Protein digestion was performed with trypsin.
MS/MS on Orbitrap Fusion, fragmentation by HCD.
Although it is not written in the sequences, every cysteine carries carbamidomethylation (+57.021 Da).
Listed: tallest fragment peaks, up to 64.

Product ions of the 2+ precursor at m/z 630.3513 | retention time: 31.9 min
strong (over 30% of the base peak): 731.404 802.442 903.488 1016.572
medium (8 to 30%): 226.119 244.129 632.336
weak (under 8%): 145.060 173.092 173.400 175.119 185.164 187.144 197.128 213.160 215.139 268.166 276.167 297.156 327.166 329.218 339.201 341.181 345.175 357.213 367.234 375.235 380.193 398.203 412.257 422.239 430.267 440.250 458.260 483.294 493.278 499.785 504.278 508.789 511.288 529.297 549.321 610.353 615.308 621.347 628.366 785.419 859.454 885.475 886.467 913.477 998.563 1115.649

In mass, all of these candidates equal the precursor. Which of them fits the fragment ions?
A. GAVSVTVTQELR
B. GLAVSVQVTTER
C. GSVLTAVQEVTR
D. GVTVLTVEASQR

Choice C (GSVLTAVQEVTR). Compare the matched b and y ions: 1 for A, 1 for B, 18 for C and 3 for D.

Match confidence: 0.99
Fragment ions:
b2	145.060
int TA	173.092
y1	175.119
int VL-CO	185.164
int LT-CO	187.144
int LT-H2O	197.128
int VL	213.160
int LT	215.139
b3-H2O	226.119
b3	244.129
y2	276.167
a4	329.218
b4-H2O	339.201
b4	357.213
y3	375.235
a5	430.267
b5-H2O	440.250
b5	458.260
y9-H2O++	499.785
y4	504.278
y9++	508.789
b6-H2O	511.288
b6	529.297
y10-H2O++	549.321
b7-H2O	610.353
y5-NH3	615.308
prec-H2O++	621.347
b7	628.366
y5	632.336
y6	731.404
y7-NH3	785.419
y7	802.442
b9	885.475
y8-NH3	886.467
y8	903.488
y9-H2O	998.563
y9	1016.572
y10	1115.649